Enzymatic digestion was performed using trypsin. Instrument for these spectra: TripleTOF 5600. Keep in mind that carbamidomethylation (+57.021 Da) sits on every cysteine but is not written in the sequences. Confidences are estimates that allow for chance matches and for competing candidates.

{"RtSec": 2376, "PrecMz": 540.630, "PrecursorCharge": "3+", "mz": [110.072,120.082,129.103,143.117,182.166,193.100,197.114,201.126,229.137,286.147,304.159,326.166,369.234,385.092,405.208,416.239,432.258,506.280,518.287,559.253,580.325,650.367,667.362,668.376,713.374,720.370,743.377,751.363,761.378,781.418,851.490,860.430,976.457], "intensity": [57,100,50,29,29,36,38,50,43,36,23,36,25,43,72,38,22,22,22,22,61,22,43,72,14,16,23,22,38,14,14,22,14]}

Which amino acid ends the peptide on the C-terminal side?
Arginine, i.e. R.

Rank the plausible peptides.
KKQDLFVDQLTER
Confidence: 99%
Other possibilities: none

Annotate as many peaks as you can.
[(120.082, "F immonium"), (129.103, "b2(2+)"), (286.147, "y2-H2O"), (304.159, "y2"), (405.208, "y3"), (518.287, "y4"), (743.377, "y6-H2O"), (761.378, "y6"), (860.430, "y7")]

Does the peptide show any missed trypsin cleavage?
The chain stayed uncut after K1 and K2, which makes 2.

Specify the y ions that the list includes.
y2, y3, y4, y6 and y7.